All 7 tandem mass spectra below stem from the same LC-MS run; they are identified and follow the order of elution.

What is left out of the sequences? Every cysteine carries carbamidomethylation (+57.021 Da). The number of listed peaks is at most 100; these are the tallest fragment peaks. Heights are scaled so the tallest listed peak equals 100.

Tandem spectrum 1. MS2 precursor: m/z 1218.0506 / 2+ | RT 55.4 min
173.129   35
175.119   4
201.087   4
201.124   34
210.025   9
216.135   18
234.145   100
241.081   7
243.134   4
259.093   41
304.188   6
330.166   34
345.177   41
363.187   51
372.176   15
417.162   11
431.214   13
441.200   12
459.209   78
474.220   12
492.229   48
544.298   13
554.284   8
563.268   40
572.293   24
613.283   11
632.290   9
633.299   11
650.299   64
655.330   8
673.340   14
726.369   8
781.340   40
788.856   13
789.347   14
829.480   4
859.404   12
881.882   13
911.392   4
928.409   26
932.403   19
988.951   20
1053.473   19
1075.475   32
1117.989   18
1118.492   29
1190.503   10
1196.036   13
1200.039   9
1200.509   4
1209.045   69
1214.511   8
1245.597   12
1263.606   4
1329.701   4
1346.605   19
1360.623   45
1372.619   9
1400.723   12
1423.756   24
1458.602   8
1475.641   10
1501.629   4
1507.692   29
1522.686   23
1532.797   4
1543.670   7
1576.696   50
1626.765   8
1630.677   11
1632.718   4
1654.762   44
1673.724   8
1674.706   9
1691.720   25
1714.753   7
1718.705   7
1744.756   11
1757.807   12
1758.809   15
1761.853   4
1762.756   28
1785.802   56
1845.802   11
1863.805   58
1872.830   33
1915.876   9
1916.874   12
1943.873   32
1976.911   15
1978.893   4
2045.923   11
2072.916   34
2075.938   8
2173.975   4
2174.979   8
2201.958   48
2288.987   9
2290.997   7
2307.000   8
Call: SLEEITADTERDFFMSAEESK (99%)
Elemental formula: C103H159N25O41S | Mass error: +0.8 ppm | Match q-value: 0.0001 | Protein match: ATP-dependent Clp protease proteolytic subunit 1 (clpP1, P54416) | Residues: 159-179 | Order not fixed by the main ion series: S1-L2
Assignments:
- 173.13: a2
- 201.09: AE internal
- 201.12: b2
- 216.14: y2-H2O
- 234.15: y2
- 241.08: EE-H2O internal
- 243.13: LE internal
- 259.09: EE internal
- 330.17: b3
- 345.18: y3-H2O
- 363.19: y3
- 372.18: LEE internal
- 417.16: ADTE internal
- 431.21: a4
- 441.20: b4-H2O
- 459.21: b4
- 474.22: y4-H2O
- 492.23: y4
- 544.30: a5
- 554.28: b5-H2O
- 563.27: y5
- 572.29: b5
- 632.29: y6-H2O
- 650.30: y6
- 655.33: b6-H2O
- 673.34: b6
- 726.37: b7-H2O
- 781.34: y7
- 788.86: y13++
- 859.40: b8
- 881.88: y15++
- 928.41: y8
- 932.40: y16++
- 988.95: y17++
- 1053.47: y18++
- 1075.48: y9
- 1117.99: y19++
- 1118.49: y19++ iso1
- 1190.50: y10
- 1209.05: precursor-H2O++
- 1245.60: b11
- 1346.61: y11
- 1360.62: b12
- 1475.64: y12
- 1507.69: b13
- 1576.70: y13
- 1626.77: a14
- 1654.76: b14
- 1673.72: y14-H2O
- 1674.71: y14-NH3
- 1691.72: y14
- 1744.76: y15-H2O
- 1757.81: a15
- 1758.81: a15 iso1
- 1762.76: y15
- 1785.80: b15
- 1845.80: y16-H2O
- 1863.81: y16
- 1872.83: b16
- 1915.88: a17
- 1916.87: a17 iso1
- 1943.87: b17
- 2072.92: b18
- 2201.96: b19
- 2288.99: b20

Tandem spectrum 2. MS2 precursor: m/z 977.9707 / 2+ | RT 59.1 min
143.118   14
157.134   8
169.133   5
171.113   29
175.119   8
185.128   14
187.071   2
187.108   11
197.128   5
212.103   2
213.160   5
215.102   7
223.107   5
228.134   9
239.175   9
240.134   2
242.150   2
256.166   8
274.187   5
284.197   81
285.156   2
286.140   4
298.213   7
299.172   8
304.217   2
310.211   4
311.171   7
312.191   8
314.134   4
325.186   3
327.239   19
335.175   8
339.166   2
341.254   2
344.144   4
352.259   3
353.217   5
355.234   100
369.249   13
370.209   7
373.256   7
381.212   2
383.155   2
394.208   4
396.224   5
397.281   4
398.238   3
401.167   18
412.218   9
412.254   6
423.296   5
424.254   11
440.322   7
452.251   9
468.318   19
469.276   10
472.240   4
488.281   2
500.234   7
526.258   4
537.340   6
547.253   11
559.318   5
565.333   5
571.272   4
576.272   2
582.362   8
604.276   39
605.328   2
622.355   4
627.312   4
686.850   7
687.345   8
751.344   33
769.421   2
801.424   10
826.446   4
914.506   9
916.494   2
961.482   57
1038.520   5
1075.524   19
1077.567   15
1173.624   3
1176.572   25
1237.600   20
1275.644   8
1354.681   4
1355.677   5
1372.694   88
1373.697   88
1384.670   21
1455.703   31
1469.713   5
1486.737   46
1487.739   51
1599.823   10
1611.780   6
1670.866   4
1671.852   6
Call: DVEGVAFCYLNQADVVR (99%)
Elemental formula: C85H131N23O28S | Mass error: +0.7 ppm | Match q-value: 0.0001 | Protein match: PhoH-like protein (slr2047, P73090) | Residues: 286-302 | Order not fixed by the main ion series: D1-V2, N11-Q12
Assignments:
- 175.12: y1
- 187.11: a2
- 215.10: b2
- 274.19: y2
- 344.14: b3
- 373.26: y3
- 383.16: b4-H2O
- 401.17: b4
- 472.24: a5
- 488.28: y4
- 500.23: b5
- 559.32: y5
- 571.27: b6
- 801.42: y7
- 914.51: y8
- 1077.57: y9
- 1237.60: y10
- 1384.67: y11
- 1455.70: y12
- 1611.78: y14
Apparently also in the isolation window: AVLAINPVTNPIFGPDGMK [z=2] - b2 171.11, b3 284.20, y3 335.18, b4 355.23, b5 468.32, y5 547.25, b6 582.36, y6 604.28, y7 751.34, y9 961.48, y10 1075.52, y11 1176.57, y12 1275.64, y13 1372.69, y14 1486.74, y15 1599.82, y16 1670.87

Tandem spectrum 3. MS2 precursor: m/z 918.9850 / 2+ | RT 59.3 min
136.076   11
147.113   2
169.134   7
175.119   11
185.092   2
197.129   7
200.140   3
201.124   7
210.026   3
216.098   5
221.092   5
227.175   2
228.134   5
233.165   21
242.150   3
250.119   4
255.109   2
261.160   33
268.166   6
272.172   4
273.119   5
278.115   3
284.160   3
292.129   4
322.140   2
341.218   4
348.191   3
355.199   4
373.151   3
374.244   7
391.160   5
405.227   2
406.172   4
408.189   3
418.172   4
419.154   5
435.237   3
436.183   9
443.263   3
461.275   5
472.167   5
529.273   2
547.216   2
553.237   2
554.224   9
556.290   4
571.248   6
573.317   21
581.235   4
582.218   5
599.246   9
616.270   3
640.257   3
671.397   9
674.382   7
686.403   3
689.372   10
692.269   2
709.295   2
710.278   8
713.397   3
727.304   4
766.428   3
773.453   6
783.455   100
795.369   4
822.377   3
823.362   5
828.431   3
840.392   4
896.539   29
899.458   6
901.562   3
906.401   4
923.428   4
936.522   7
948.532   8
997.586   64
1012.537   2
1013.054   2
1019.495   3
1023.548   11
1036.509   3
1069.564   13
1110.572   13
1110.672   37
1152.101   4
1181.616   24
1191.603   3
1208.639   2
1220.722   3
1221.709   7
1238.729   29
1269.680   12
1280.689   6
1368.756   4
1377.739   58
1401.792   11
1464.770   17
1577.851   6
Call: YGTNYQLTLPLPAMVR (99%)
Elemental formula: C84H133N21O23S | Mass error: -2.7 ppm | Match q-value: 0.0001 | Protein match: Slr1721 protein (slr1721, P73852) | Residues: 108-123 | Order not fixed by the main ion series: Y1-G2, P12-A13, M14-V15
Assignments:
- 136.08: immonium Y
- 175.12: y1
- 216.10: TN internal
- 221.09: b2
- 242.15: QL internal
- 250.12: NY-CO internal
- 255.11: GTN-H2O internal
- 273.12: GTN internal
- 278.12: NY internal
- 292.13: YQ internal
- 322.14: b3
- 405.23: y3
- 406.17: NYQ internal
- 408.19: a4
- 418.17: b4-H2O
- 419.15: b4-NH3
- 436.18: b4
- 556.29: y5-NH3
- 571.25: a5
- 573.32: y5
- 581.24: b5-H2O
- 582.22: b5-NH3
- 599.25: b5
- 686.40: y6
- 709.30: b6-H2O
- 710.28: b6-NH3
- 727.30: b6
- 766.43: y7-NH3
- 783.46: y7
- 822.38: b7-H2O
- 823.36: b7-NH3
- 840.39: b7
- 896.54: y8
- 923.43: b8-H2O
- 997.59: y9
- 1036.51: b9-H2O
- 1110.67: y10
- 1220.72: y11-H2O
- 1221.71: y11-NH3
- 1238.73: y11
- 1401.79: y12

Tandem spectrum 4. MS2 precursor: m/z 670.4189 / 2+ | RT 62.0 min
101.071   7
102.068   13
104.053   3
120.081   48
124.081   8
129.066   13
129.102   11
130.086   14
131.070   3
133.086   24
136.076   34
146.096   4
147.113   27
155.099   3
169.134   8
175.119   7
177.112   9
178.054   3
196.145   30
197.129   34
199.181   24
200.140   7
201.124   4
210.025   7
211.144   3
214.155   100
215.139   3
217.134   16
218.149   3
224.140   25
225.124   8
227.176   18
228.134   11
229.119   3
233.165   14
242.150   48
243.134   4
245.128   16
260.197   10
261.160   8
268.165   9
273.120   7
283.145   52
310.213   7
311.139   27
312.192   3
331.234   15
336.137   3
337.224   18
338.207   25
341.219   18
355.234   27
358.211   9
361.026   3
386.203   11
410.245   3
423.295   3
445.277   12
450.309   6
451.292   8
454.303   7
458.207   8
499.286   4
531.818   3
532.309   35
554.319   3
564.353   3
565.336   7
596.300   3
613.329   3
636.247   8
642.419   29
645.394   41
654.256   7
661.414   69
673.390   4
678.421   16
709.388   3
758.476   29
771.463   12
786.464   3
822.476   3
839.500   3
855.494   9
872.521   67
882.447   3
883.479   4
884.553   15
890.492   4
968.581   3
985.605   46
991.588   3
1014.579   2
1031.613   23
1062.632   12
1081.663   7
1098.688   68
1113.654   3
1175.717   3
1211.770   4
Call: QILLNLLSNAIK (99%)
Elemental formula: C61H110N16O17 | Mass error: -0.2 ppm | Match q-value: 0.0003 | Protein match: Circadian input-output histidine kinase CikA (sll1672, P72791) | Residues: 484-495 | Order not fixed by the main ion series: none
Assignments:
- 101.07: a1
- 129.10: y1-H2O
- 130.09: y1-NH3
- 147.11: y1
- 199.18: IL-CO internal
- 200.14: LN-CO internal
- 201.12: LS internal
- 214.16: a2
- 224.14: b2-H2O
- 225.12: b2-NH3
- 227.18: IL internal
- 228.13: LN internal
- 242.15: b2
- 260.20: y2
- 273.12: SNA internal
- 331.23: y3
- 337.22: b3-H2O
- 338.21: b3-NH3
- 341.22: LLN internal
- 355.23: b3
- 386.20: LSNA internal
- 445.28: y4
- 450.31: b4-H2O
- 451.29: b4-NH3
- 454.30: ILLN internal
- 532.31: y5
- 564.35: b5-H2O
- 565.34: b5-NH3
- 645.39: y6
- 661.41: precursor-H2O++
- 678.42: b6-NH3
- 758.48: y7
- 855.49: y8-NH3
- 872.52: y8
- 968.58: y9-NH3
- 985.61: y9
- 991.59: b9-H2O
- 1062.63: b10-H2O
- 1081.66: y10-NH3
- 1098.69: y10
- 1175.72: b11-H2O
- 1211.77: y11

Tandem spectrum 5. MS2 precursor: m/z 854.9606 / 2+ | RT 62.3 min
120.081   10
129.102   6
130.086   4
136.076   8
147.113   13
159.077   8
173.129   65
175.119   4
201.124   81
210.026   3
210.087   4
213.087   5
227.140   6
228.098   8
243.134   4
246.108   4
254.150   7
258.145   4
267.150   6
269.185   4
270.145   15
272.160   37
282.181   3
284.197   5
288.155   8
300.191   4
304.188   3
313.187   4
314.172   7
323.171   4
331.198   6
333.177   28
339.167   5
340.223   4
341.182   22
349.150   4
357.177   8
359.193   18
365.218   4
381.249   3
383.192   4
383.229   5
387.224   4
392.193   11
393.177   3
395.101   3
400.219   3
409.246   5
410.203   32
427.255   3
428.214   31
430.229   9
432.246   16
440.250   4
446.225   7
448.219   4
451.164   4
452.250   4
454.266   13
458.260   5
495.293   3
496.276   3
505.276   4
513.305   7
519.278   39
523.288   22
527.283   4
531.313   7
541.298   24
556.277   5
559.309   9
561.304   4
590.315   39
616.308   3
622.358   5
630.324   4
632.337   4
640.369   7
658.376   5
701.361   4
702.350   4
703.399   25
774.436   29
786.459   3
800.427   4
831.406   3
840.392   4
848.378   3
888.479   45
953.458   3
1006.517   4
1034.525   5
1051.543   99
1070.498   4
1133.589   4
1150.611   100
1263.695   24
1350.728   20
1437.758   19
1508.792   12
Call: SLASSIVYNALASVGEK (99%)
Elemental formula: C75H125N19O26 | Mass error: +1.4 ppm | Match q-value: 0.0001 | Protein match: Small ribosomal subunit protein uS7 (rpsG, P74229) | Residues: 37-53 | Order not fixed by the main ion series: S1-L2, G15-E16
Assignments:
- 129.10: y1-H2O
- 130.09: y1-NH3
- 136.08: immonium Y
- 147.11: y1
- 159.08: AS internal
- 173.13: a2
- 201.12: b2
- 228.10: ASS-H2O internal
- 246.11: ASS internal
- 254.15: b3-H2O
- 258.15: y2-H2O
- 270.15: SSI-H2O internal
- 272.16: b3
- 282.18: SIV-H2O internal
- 288.16: SSI internal
- 300.19: SIV internal
- 331.20: a4
- 333.18: y3
- 341.18: b4-H2O
- 349.15: YNA internal
- 359.19: b4
- 387.22: SSIV internal
- 428.21: b5-H2O
- 432.25: y4
- 446.23: b5
- 448.22: VYNA internal
- 519.28: y5
- 531.31: a6
- 541.30: b6-H2O
- 559.31: b6
- 590.32: y6
- 640.37: b7-H2O
- 658.38: b7
- 703.40: y7
- 774.44: y8
- 888.48: y9
- 1006.52: b10
- 1034.53: y10-NH3
- 1051.54: y10
- 1133.59: y11-NH3
- 1150.61: y11
- 1263.70: y12
- 1350.73: y13
- 1437.76: y14
- 1508.79: y15

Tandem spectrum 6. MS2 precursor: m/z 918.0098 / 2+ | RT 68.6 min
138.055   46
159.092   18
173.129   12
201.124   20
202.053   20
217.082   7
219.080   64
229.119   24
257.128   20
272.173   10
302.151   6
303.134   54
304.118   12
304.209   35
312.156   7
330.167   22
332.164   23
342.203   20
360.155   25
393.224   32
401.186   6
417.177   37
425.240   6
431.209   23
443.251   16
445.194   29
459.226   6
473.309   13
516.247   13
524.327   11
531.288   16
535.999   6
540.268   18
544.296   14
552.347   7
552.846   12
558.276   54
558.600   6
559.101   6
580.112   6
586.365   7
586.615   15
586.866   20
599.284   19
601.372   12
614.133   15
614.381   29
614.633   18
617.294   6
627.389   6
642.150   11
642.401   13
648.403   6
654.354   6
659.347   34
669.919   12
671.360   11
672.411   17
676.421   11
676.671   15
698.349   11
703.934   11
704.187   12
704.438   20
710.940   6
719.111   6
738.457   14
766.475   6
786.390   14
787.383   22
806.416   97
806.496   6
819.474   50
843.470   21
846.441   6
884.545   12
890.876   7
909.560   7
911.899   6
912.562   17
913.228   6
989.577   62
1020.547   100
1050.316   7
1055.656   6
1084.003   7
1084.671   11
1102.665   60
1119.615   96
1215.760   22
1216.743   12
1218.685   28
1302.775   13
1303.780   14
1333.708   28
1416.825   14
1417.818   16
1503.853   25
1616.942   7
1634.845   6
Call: AM[Oxidation]LSNSLLAVFAQNLVK (99%)
Elemental formula: C82H139N21O24S | Mass error: +1.5 ppm | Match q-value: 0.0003 | Protein match: Twitching motility protein (pilT, P74463) | Residues: 258-274 | Order not fixed by the main ion series: A1-M2, S6-L7, A9-V10, N14-K17
Assignments:
- 219.08: b2
- 332.16: b3
- 401.19: b4-H2O
- 473.31: y4
- 601.37: y5
- 672.41: y6
- 819.47: y7
- 846.44: b8
- 989.58: y9
- 1102.67: y10
- 1302.78: y12
- 1303.78: y12 iso1
- 1416.83: y13
- 1417.82: y13 iso1
- 1503.85: y14
- 1616.94: y15

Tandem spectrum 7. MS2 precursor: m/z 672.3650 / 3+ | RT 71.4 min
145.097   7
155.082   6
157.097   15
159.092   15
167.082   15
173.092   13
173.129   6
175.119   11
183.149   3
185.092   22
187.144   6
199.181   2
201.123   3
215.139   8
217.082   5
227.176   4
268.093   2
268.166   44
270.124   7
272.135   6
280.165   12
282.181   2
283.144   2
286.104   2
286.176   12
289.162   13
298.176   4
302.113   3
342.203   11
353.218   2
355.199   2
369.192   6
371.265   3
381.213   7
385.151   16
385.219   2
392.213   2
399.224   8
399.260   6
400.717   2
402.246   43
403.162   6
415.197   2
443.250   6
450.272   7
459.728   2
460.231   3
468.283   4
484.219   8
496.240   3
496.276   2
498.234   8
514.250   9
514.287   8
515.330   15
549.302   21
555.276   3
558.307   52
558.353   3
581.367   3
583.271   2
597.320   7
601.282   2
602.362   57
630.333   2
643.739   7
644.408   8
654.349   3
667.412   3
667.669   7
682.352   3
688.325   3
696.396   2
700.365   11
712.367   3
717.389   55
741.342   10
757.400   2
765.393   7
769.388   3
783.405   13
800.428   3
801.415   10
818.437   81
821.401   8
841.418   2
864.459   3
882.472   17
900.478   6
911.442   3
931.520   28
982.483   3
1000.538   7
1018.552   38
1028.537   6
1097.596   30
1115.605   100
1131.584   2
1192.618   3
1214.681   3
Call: ATLLDWTVPSLTDSILNR (99%)
Elemental formula: C90H147N23O29 | Mass error: -0.2 ppm | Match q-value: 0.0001 | Protein match: Slr0670 protein (slr0670, P72937) | Residues: 262-279 | Order not fixed by the main ion series: A1-T2
Assignments:
- 145.10: a2
- 155.08: b2-H2O
- 157.10: PS-CO internal
- 159.09: immonium W
- 167.08: PS-H2O internal
- 173.09: b2
- 173.13: TV-CO internal
- 175.12: y1
- 185.09: PS internal
- 187.14: TL-CO internal
- 199.18: LL-CO internal
- 201.12: TV internal
- 215.14: TL internal
- 217.08: TD internal
- 227.18: LL internal
- 268.17: b3-H2O
- 272.14: y2-NH3
- 280.17: TVP-H2O internal
- 286.18: b3
- 289.16: y2
- 298.18: TVP internal
- 302.11: DW internal
- 342.20: LLD internal
- 371.27: a4
- 385.15: DWT-H2O internal
- 385.22: y3-NH3
- 399.22: PSLT internal
- 399.26: b4
- 400.72: y7-H2O++
- 402.25: y3
- 403.16: DWT internal
- 415.20: LDW internal
- 443.25: TLLD internal
- 496.28: b5-H2O
- 514.25: PSLTD internal
- 514.29: b5
- 515.33: y4
- 549.30: y10-H2O++
- 558.31: y10++
- 601.28: PSLTDS internal
- 602.36: y5
- 682.35: b6-H2O
- 700.37: b6
- 717.39: y6
- 783.41: b7-H2O
- 800.43: y7-H2O
- 801.42: b7
- 818.44: y7
- 882.47: b8-H2O
- 900.48: b8
- 931.52: y8
- 1000.54: y9-H2O
- 1018.55: y9
- 1097.60: y10-H2O
- 1115.61: y10
- 1214.68: y11

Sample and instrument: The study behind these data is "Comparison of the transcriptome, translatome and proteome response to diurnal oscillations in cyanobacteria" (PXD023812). The material is from Synechocystis sp. PCC 6803 substr. GT-I. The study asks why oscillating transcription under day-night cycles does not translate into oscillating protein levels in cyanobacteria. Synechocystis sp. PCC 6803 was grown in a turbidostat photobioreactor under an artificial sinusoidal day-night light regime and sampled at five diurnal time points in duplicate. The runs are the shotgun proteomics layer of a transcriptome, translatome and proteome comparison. The sample: strain: PCC 6803 substrain GT-I; material: cells; medium: BG-11; setting: turbidostat photobioreactor, artificial day-night light regime, 7% CO2. enzyme=trypsin. Precursors were fragmented using HCD; instrument: Q Exactive HF.